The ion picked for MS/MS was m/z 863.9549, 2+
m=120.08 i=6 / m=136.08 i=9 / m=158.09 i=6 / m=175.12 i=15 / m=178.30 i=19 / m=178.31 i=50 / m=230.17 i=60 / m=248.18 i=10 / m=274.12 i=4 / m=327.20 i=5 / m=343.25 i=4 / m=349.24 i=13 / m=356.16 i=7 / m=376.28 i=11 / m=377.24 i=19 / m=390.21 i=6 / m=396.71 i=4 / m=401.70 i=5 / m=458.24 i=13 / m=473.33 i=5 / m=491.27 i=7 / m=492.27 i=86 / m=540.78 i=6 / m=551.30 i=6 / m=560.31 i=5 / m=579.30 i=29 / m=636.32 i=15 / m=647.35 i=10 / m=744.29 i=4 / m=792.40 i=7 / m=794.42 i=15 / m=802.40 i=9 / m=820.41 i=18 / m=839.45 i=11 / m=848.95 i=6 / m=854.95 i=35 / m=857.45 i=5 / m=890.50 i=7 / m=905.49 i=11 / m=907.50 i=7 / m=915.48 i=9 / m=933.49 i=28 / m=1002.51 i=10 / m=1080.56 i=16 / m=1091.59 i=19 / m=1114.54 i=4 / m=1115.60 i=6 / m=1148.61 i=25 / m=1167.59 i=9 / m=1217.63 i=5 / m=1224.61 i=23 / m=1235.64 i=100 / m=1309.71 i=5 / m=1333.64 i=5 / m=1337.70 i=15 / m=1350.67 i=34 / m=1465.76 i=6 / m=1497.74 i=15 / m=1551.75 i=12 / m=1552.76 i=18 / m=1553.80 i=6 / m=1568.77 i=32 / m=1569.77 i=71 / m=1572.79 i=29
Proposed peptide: [+229.1629]-FDSGPSLFSGLQSR - very high, 99%
Mass error: +3.7 ppm
Matched intensity: 63%
Measured neutral mass: 1725.895 Da
Order not fixed by the main ion series: P5-S6
Peak labels:
- imm F, 120.08
- y1-NH3, 158.09
- y1, 175.12
- whole tag, 230.17
- a1, 349.24
- b1, 377.24
- y3, 390.21
- b2, 492.27
- a3, 551.30
- y5, 560.31
- b3, 579.30
- b4, 636.32
- y6, 647.35
- y7, 794.42
- b6-H2O, 802.40
- b6, 820.41
- precursor-H2O++, 854.95
- a7, 905.49
- y8, 907.50
- b7-H2O, 915.48
- b7, 933.49
- b8, 1080.56
- y10, 1091.59
- y11, 1148.61
- b9, 1167.59
- y12-H2O, 1217.63
- b10, 1224.61
- y12, 1235.64
- a11, 1309.71
- y13-NH3, 1333.64
- b11, 1337.70
- y13, 1350.67
- b12, 1465.76

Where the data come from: The sample is from Arabidopsis thaliana. The digestion used trypsin. How were the spectra acquired? On Orbitrap Fusion Lumos, using HCD.